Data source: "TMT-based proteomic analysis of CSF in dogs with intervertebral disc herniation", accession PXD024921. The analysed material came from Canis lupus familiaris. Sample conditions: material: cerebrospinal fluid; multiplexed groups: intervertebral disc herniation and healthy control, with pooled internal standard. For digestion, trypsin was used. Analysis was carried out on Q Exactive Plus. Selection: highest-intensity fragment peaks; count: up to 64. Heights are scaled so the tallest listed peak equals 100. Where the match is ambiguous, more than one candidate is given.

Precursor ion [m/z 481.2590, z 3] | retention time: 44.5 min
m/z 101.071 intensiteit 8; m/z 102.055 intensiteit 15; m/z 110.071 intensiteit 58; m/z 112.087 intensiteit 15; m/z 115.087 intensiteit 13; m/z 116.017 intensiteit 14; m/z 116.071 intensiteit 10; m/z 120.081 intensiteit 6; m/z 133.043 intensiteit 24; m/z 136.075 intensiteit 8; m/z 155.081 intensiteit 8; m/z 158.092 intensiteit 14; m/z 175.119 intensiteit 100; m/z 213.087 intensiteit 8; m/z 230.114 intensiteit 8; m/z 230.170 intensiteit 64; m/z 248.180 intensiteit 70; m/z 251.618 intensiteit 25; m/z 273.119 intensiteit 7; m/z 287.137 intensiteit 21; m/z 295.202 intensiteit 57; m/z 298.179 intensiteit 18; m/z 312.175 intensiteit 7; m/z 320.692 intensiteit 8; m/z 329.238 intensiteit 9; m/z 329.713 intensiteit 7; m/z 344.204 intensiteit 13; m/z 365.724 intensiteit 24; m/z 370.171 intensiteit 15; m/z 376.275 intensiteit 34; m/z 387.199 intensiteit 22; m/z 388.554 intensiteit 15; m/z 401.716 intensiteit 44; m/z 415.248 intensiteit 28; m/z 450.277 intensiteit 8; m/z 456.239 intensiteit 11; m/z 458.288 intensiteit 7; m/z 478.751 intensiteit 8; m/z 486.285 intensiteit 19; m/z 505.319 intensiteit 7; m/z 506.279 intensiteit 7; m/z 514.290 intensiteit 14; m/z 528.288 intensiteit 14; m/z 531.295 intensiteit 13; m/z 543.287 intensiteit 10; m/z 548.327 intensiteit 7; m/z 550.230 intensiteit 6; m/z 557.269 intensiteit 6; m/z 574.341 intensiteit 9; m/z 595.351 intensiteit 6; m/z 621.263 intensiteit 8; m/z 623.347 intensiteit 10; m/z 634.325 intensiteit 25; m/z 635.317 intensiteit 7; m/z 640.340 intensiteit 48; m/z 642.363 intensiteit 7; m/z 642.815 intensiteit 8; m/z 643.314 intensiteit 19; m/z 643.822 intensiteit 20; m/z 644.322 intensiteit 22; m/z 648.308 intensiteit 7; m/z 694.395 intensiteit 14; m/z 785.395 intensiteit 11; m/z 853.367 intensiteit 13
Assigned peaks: y(1) +R = 175.119; y(3) +PD = 387.199; y(5) +GV = 543.287; y(6) +P = 640.340; y(8)^2+ +RD = 456.239; y(10)^2+ +SN(+0.98) = 557.269; b(1) +(+229.16)-V = 329.238; b(3) +SN(+0.98) = 531.295; b(4)^2+ +R = 344.204; b(5)^2+ +D = 401.716; b(7)^2+ +PG = 478.751; b(8)^2+ +V = 528.288; b(10)^2+ +PD = 634.325; y(1)-17 = 158.092; y(2)-17 = 273.119; y(3)-17 = 370.171; b(5)-17 = 785.395; immonium R-17 = 112.087; whole tag = 230.170
Best hit: (+229.16)-VSN(+0.98)RDPGVPDR, 99%
Elemental formula: C57[13C]4H101N18[15N]O21 | Theoretical neutral mass: 1440.7524 Da | Error: +1.9 ppm | Order not shown by the fragments: S2-N3, P9-D10